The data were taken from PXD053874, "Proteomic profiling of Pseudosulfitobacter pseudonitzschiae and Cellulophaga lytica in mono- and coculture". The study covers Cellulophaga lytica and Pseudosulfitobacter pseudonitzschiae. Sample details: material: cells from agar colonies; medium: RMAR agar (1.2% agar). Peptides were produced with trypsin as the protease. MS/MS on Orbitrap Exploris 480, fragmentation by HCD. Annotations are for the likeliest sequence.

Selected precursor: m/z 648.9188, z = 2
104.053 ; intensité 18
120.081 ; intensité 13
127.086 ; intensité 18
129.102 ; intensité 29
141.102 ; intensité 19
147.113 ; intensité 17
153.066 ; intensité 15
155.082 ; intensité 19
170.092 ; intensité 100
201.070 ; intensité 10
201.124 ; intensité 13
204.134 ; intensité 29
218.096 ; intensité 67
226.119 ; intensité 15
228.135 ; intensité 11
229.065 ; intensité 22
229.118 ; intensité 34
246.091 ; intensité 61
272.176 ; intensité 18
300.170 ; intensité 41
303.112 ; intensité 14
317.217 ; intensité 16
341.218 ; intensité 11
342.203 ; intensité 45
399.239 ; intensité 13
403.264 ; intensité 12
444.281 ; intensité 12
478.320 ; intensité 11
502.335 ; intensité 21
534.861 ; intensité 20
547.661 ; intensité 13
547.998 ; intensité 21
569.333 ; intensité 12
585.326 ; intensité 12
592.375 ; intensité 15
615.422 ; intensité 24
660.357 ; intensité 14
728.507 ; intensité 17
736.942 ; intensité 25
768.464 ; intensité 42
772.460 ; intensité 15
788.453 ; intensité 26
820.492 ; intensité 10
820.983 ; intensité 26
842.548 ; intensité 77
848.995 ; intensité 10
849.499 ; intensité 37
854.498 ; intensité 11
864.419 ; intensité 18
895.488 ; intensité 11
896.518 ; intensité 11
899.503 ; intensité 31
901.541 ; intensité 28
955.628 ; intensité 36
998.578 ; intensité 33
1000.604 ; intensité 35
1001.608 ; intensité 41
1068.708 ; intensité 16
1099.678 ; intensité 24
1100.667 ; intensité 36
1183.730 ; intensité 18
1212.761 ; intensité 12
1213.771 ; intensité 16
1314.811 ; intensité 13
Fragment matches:
147.113	y1 +K
403.264	y3 +QK
502.335	y4 +V
615.422	y5 +L
728.507	y6 +L
842.548	y7 +N
955.628	y8 +I
478.320	y8++
1068.708	y9 +L
534.861	y9++
1183.730	y10 +D
592.375	y10++
229.118	b2 +ID
342.203	b3 +L
569.333	b5 +IN
129.102	y1-H2O
201.124	a2
341.218	int(LIN)
Peptide matches:
- IDLINLLVQKK, probability 99%
Modified residues: none | Mass error: +4.1 ppm | Cleavages seen: 9 of 10 | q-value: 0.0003